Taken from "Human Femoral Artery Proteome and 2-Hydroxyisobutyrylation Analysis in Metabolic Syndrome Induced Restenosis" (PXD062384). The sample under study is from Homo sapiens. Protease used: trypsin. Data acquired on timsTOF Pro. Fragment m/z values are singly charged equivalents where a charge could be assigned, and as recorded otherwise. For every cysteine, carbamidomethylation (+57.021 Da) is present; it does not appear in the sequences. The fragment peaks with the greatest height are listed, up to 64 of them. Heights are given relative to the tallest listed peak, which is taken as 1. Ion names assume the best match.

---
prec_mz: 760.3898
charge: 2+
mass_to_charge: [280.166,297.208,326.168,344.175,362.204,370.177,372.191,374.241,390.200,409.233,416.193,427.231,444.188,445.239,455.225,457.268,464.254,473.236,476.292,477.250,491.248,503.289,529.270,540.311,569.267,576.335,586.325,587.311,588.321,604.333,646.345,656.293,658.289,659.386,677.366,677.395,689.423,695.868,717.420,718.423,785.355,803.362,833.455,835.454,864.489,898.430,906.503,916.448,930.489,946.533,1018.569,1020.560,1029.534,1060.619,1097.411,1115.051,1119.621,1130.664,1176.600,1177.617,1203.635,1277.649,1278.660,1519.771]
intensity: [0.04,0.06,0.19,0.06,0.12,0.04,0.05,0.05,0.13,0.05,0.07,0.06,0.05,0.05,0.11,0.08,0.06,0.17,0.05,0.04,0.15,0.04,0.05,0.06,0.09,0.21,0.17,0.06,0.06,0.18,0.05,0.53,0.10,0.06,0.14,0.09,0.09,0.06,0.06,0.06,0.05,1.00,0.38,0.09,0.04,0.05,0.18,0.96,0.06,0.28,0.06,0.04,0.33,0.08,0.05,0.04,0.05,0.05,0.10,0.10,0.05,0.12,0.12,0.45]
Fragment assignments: 326.168 b3-H2O | 409.233 y3 | 473.236 b4-H2O | 491.248 b4 | 569.267 y4 | 586.325 b5-H2O | 604.333 b5 | 656.293 y5 | 689.423 a6 | 695.868 y11^2 | 717.420 b6 | 785.355 y6-H2O | 803.362 y6 | 864.489 b7 | 898.430 y7-H2O | 916.448 y7 | 1029.534 y8 | 1176.600 y9 | 1277.649 y10 | 1278.660 y10 isotope | 1519.771 precursor
First choice: ELTFLLFSCPHR (0.99)
Modifications: only the fixed ones
Molecular formula: C70H106N18O18S
Monoisotopic mass: 1518.7653 Da
Precursor mass error: -0.2 ppm
Intensity explained: 58%
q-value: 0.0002
Species: Homo sapiens
Order taken from the database: P10-R12